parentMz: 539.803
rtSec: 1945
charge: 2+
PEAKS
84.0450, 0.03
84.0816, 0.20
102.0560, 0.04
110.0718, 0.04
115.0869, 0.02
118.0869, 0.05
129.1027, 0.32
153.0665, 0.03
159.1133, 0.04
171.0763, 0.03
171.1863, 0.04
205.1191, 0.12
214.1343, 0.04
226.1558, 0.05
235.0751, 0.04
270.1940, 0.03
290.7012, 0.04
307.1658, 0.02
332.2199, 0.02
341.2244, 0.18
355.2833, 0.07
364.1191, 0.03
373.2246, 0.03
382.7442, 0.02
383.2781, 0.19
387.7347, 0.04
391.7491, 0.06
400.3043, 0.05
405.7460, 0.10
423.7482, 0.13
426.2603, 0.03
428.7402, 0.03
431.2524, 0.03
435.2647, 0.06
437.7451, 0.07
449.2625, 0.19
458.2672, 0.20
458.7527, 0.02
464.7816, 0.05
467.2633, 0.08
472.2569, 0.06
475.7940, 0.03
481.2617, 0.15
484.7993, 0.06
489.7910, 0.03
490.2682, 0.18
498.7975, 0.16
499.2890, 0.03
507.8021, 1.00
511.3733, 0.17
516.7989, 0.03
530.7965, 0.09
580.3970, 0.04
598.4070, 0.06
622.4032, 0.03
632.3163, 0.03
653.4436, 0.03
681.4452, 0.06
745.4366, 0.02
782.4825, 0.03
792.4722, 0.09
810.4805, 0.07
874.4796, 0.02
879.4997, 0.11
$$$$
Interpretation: RLIKSM[+15.9949]ESV 99%
Modifications: oxidation on M6
Bonds covered: 7 of 8
Observed mass: 1077.591 Da
Annotation: y1 118.0869; y2 205.1191; b2 270.1940; b3 383.2781; b4 511.3733; b5 598.4070; b6 745.4366; b6++ 373.2246; b7 874.4796; b7++ 437.7451; b8++ 481.2617; b5-H2O 580.3970; b5-H2O++ 290.7012; b6-CH4SO 681.4452; b7-H2O++ 428.7402; b8-H2O++ 472.2569; a3 355.2833; p-CH4SO++ 507.8021; p-H2O++ 530.7965; int. SM[+15.9949]E 364.1191; imm. E-H2O 84.0450; imm. K-NH3 84.0816; imm. E 102.0560

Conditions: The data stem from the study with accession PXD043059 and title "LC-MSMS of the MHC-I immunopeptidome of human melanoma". Sampled organism(s): Homo sapiens. Recorded for this sample: extract: MHC class I immunoprecipitated peptides. There was no protease digestion in this experiment. Instrument of acquisition: orbitrap.